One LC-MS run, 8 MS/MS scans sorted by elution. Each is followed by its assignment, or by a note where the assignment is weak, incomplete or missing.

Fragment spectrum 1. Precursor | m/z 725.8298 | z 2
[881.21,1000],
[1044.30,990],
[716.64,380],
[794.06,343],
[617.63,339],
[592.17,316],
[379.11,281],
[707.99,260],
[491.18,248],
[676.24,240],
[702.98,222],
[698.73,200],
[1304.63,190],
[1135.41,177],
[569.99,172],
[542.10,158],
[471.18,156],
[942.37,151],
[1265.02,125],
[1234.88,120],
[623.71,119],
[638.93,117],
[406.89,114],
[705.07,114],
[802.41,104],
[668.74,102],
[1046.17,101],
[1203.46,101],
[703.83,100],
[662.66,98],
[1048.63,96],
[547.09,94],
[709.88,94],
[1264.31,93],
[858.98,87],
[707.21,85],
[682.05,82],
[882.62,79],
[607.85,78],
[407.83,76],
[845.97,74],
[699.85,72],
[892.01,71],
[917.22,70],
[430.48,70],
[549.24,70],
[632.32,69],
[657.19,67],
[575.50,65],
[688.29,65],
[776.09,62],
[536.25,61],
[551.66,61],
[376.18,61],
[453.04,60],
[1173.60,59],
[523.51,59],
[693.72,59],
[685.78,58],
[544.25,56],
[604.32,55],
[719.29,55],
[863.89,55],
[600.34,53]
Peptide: none found

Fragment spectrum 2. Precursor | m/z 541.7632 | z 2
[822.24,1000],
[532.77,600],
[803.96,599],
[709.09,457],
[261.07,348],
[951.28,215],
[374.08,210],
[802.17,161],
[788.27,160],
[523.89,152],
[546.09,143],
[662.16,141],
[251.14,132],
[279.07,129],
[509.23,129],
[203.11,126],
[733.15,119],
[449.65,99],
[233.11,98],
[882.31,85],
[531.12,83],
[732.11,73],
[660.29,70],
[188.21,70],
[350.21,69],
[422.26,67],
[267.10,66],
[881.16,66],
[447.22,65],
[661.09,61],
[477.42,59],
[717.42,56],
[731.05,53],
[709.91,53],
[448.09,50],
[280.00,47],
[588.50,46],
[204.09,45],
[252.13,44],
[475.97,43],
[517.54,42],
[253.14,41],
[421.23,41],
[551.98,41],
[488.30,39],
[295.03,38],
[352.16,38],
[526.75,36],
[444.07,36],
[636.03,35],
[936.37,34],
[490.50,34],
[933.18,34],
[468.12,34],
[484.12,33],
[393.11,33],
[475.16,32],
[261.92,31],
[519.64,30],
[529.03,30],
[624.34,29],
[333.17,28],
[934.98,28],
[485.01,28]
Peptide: MELYVNGEK
Conf.: fairly high
Assigned peaks: y3 333.17 | y5 546.09 | y6 709.09 | y7 822.24 | y8 951.28 | b2 261.07 | b3 374.08 | b5 636.03 | b8 936.37 | y5-NH3 529.03 | b6-H2O 732.11 | b6-NH3 733.15 | a2 233.11 | p-H2O^2 532.77 | y6+i 709.91

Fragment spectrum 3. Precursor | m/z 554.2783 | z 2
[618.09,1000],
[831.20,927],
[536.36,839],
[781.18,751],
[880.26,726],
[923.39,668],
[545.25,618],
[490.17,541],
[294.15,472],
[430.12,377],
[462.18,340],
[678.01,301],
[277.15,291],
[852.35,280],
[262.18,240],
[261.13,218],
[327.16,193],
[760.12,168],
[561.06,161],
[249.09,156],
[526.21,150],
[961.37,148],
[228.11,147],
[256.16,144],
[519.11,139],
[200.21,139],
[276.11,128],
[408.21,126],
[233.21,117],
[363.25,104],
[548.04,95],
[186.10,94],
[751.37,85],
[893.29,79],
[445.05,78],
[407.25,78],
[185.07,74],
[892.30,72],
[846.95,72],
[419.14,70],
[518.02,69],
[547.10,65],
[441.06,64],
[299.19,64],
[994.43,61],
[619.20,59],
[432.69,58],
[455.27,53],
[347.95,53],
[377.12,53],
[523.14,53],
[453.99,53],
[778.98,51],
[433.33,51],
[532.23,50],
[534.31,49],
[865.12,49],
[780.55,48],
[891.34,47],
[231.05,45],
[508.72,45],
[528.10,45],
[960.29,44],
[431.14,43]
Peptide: VQVYAGNNSR
Conf.: low
Assigned peaks: y2 262.18 | y5 547.10 | y6 618.09 | y7 781.18 | y8 880.26 | b2 228.11 | b3 327.16 | b5 561.06 | a2 200.21 | a3 299.19 | a4 462.18 | y4 or b4 490.17 | p-H2O^2 545.25 | y6+i 619.20

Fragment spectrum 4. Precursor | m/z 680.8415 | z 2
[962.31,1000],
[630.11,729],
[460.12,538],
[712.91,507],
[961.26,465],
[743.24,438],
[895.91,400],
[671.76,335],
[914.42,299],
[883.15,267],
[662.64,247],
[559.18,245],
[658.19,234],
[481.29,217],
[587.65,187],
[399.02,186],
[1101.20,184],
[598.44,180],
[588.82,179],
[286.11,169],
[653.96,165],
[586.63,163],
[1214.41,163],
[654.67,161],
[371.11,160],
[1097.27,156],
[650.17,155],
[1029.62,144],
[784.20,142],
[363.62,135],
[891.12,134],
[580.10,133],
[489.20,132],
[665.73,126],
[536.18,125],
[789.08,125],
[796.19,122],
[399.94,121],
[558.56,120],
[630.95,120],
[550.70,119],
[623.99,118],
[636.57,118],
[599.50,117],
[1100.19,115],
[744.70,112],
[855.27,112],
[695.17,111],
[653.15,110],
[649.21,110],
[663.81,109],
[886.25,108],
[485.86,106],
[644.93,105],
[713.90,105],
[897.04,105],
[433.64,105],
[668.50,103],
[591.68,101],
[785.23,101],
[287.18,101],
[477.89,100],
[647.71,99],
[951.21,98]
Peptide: EMADGNLAVDVVK
Conf.: high
Assigned peaks: y4 460.12 | y5 559.18 | y6 630.11 | y7 743.24 | y9 914.42 | y11^2 550.70 | b12 1214.41 | b8-H2O 784.20 | b11-H2O 1097.27 | p-H2O^2 671.76 | y6+i 630.95

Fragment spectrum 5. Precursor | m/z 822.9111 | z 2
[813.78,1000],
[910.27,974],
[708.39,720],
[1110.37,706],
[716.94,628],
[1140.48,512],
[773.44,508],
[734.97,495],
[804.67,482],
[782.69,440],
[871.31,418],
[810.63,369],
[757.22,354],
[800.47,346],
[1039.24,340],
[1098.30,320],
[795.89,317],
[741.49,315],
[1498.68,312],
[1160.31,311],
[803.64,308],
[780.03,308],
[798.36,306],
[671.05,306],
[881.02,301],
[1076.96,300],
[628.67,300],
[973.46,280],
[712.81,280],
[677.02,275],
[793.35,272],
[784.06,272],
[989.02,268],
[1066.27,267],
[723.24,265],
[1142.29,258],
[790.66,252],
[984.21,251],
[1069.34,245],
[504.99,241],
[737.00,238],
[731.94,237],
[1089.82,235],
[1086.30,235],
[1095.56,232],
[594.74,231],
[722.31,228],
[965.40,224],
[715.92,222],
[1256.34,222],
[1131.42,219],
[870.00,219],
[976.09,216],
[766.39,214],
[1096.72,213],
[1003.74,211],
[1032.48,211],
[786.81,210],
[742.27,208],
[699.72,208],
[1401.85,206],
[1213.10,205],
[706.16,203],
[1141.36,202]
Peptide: VELYTEPYATAYPK
Conf.: fairly high
Assigned peaks: y8 910.27 | y9 1039.24 | y10 1140.48 | y13^2 773.44 | b4 504.99 | b9 1066.27 | b13 1498.68 | p-H2O^2 813.78 | y10+i 1141.36

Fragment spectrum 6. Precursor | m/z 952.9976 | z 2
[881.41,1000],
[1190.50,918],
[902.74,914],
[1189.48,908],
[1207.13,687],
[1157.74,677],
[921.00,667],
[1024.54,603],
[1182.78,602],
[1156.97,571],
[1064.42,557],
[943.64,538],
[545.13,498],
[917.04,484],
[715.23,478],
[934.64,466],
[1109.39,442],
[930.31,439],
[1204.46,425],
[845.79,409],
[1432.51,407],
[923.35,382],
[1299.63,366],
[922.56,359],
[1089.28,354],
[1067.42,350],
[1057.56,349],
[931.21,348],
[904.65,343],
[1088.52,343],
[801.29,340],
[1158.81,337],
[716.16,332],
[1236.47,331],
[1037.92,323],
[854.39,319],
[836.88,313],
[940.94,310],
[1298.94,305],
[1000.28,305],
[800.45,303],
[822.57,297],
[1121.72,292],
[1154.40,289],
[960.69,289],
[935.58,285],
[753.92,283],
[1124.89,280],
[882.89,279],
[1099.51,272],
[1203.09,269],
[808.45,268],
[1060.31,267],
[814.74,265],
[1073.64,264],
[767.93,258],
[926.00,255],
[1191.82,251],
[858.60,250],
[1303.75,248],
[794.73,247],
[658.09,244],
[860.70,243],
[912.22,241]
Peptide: not identified

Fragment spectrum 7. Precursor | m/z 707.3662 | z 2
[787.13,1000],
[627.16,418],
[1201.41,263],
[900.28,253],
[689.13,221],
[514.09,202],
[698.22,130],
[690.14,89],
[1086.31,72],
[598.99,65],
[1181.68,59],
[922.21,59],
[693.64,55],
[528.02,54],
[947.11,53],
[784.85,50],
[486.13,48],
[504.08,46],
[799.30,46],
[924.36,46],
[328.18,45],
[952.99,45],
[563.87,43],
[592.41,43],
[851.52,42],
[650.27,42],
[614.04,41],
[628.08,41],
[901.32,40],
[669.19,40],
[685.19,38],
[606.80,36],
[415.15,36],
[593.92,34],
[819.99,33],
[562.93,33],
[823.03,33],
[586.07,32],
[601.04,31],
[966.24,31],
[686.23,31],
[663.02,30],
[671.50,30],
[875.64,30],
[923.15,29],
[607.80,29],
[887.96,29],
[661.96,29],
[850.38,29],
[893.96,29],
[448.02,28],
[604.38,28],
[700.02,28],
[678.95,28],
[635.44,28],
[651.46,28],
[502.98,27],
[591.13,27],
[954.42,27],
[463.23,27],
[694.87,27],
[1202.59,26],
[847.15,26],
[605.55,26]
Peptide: VIDWLPLEDDAK
Conf.: fairly high
Assigned peaks: y4 448.02 | y6 690.14 | y7 787.13 | y8 900.28 | y9 1086.31 | y10 1201.41 | b4 514.09 | b5 627.16 | a4 486.13 | p-H2O^2 698.22 | b5+i 628.08 | y8+i 901.32 | y10+i 1202.59

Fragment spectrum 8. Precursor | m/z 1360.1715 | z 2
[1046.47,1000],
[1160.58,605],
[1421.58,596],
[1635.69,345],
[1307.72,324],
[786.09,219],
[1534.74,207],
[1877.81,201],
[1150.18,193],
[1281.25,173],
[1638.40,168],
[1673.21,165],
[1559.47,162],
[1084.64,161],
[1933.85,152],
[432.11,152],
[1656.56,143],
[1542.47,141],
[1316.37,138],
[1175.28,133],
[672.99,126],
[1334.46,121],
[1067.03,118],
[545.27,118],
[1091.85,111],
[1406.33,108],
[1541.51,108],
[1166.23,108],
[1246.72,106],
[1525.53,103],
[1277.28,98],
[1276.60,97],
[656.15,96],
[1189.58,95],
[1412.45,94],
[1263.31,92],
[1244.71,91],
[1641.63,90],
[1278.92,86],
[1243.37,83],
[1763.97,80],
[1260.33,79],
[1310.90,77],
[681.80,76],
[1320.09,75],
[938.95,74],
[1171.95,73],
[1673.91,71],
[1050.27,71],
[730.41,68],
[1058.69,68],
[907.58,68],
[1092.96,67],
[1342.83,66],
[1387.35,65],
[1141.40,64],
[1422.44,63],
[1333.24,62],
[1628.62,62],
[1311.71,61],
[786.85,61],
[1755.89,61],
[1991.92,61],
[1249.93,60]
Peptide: AGEINENNNQTLNFNPYLQIDLGK
Conf.: high
Assigned peaks: y4 432.11 | y5 545.27 | y6 672.99 | y7 786.09 | y9 1046.47 | y10 1160.58 | y11 1307.72 | y12 1421.58 | y13 1534.74 | y14 1635.69 | y15 1763.97 | y16 1877.81 | y17 1991.92 | y20^2 1175.28 | b10 1084.64 | b13 1412.45 | b14 1559.47 | b17 1933.85 | y6-NH3 656.15 | y20-H2O^2 1166.23 | b14-H2O 1541.51 | b14-NH3 1542.47 | b15-NH3 1656.56 | y12+i 1422.44

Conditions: The proteins underwent trypsin digestion. The instrument in this experiment was Orbitrap Fusion Lumos; ions were fragmented by CID. Fragments were measured at unit resolution, so match them within 0.5 m/z.